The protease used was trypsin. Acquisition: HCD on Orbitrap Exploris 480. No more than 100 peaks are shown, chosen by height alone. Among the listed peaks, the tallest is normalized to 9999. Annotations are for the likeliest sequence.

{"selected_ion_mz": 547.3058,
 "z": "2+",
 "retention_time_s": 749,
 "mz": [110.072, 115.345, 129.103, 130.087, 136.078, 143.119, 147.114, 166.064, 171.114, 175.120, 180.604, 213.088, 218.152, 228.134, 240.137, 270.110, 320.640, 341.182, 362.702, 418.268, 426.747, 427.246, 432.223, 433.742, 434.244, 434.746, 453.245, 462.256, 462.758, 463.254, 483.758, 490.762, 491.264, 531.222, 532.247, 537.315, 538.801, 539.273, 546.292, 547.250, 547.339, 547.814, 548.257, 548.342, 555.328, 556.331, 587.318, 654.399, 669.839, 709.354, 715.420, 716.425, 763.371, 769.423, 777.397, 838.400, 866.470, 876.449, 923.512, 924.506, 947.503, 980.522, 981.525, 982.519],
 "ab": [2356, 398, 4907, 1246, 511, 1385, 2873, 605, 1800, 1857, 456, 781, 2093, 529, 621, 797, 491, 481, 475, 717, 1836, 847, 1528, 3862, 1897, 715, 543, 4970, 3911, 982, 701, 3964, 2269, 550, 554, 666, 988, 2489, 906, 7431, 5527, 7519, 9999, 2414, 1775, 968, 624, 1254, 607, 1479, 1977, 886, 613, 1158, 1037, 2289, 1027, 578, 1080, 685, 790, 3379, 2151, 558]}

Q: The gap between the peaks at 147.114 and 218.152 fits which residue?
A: The observed gap, 71.038, agrees with the residue mass of alanine (A), 71.037.

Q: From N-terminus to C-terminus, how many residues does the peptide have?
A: A total of 11 residues.

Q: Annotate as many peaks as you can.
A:
147.114: y1
218.152: y2
418.268: y4
555.328: y5
654.399: y6
769.423: y7
866.470: y8
433.742: y8 2+
923.512: y9
462.256: y9 2+
980.522: y10
490.762: y10 2+
171.114: b2
228.134: b3
539.273: b6
777.397: b8
876.449: b9
947.503: b10
129.103: y1-H2O
130.087: y1-NH3
537.315: y5-H2O
453.245: y9-H2O 2+
143.119: a2
538.801: parent-NH3 2+
213.088: int PD
270.110: int GPD
110.072: Imm-H
434.244: y8 2+ 13C
434.746: y8 2+ 13C2
462.758: y9 2+ 13C
491.264: y10 2+ 13C
556.331: y5 13C
981.525: y10 13C

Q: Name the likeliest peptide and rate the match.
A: LGGPDVHTVAK
Confidence: very high, 99%

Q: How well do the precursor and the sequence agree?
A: Expected m/z 547.3037; deviation +3.9 ppm.